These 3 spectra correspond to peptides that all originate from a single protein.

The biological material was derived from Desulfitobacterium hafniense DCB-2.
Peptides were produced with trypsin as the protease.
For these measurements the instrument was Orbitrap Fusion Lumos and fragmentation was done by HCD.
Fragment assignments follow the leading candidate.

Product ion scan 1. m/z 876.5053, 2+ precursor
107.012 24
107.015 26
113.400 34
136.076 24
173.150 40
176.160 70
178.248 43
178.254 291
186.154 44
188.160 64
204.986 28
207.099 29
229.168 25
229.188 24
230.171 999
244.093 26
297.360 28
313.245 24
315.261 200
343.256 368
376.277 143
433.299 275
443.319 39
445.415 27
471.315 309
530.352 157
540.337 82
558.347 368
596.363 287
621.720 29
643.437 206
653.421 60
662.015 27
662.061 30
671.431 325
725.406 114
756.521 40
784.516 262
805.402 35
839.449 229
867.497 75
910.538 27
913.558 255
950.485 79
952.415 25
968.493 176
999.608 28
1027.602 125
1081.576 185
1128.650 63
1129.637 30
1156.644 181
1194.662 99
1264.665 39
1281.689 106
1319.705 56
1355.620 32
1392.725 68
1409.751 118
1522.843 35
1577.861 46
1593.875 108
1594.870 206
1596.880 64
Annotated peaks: 376.277 y1, 433.299 y2, 596.363 y3, 725.406 y4, 839.449 y5, 968.493 y6, 1081.576 y7, 1194.662 y8, 1281.689 y9, 1409.751 y10, 343.256 b1, 471.315 b2, 558.347 b3, 671.431 b4, 784.516 b5, 913.558 b6, 1027.602 b7, 1156.644 b8, 1319.705 b9, 950.485 y6-H2O, 1264.665 y9-NH3, 1392.725 y10-NH3, 540.337 b3-H2O, 653.421 b4-H2O, 315.261 a1, 443.319 a2, 530.352 a3, 643.437 a4, 756.521 a5, 999.608 a7, 1128.650 a8, 867.497 p-H2O²⁺, 244.093 EN internal, 136.076 Imm-Y, 230.171 cleaved tag
Peptide call: [TMT6plex]-LQSLLENEYGK[TMT6plex] 99%

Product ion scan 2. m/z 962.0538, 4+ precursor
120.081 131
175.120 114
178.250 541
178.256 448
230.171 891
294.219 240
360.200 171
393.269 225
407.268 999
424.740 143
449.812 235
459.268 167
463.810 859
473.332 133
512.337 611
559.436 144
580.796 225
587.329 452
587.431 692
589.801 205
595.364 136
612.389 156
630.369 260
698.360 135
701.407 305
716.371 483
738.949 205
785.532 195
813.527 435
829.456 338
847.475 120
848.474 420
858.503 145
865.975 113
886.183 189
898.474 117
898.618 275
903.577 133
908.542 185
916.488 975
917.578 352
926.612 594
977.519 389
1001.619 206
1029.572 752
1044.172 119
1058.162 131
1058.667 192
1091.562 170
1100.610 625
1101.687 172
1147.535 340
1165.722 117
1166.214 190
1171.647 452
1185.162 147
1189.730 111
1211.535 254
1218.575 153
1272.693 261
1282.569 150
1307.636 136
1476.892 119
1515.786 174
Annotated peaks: 175.120 y1, 360.200 y3, 459.268 y4, 587.329 y5, 716.371 y6, 829.456 y7, 916.488 y8, 1029.572 y9, 1100.610 y10, 1171.647 y11, 1272.693 y12, 1515.786 y15, 1185.162 y21²⁺, 587.431 b1, 294.219 b1²⁺, 813.527 b3, 407.268 b3²⁺, 926.612 b4, 463.810 b4²⁺, 512.337 b5²⁺, 1476.892 b9, 738.949 b9²⁺, 917.578 b10²⁺, 1001.619 b12²⁺, 1058.162 b13²⁺, 1101.687 b14²⁺, 858.503 b18³⁺, 698.360 y6-H2O, 898.474 y8-H2O, 559.436 a1, 785.532 a3, 898.618 a4, 908.542 PPLQDK[TMT6plex] internal, 230.171 cleaved tag, 1058.667 b13²⁺ M+1
Peptide call: [TMT6plex]-K[TMT6plex]PELPPLQDK[TMT6plex]PAISQGGETAALSIEQVQGR 99%

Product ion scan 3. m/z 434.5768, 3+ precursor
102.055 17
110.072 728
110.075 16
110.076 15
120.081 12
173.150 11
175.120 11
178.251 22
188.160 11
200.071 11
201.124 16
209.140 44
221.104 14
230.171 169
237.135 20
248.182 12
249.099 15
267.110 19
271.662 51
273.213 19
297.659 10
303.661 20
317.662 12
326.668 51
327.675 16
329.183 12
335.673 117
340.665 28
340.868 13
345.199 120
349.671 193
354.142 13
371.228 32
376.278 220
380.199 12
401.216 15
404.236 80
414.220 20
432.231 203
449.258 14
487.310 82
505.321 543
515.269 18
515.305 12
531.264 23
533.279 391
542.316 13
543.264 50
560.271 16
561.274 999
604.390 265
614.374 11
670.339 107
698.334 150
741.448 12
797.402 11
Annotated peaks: 376.278 y1, 505.321 y2, 604.390 y3, 741.448 y4, 371.228 y4²⁺, 345.199 b1, 432.231 b2, 561.274 b3, 698.334 b4, 349.671 b4²⁺, 797.402 b5, 487.310 y2-H2O, 414.220 b2-H2O, 543.264 b3-H2O, 340.665 b4-H2O²⁺, 404.236 a2, 533.279 a3, 670.339 a4, 209.140 HV-CO internal, 237.135 HV internal, 249.099 EH-H2O internal, 267.110 EH internal, 354.142 SEH internal, 102.055 Imm-E, 110.072 Imm-H, 230.171 cleaved tag
Peptide call: [TMT6plex]-DSEHVEK[TMT6plex] 99%

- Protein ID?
  DNA-directed DNA polymerase (Dhaf_0050, B8FY14).

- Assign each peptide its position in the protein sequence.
  KPELPPLQDKPAISQGGETAALSIEQVQGR (412-441), LQSLLENEYGK (511-521), DSEHVEK (525-531).

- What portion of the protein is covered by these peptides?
  The peptides cover 48 of the 554 residues, i.e. 9%.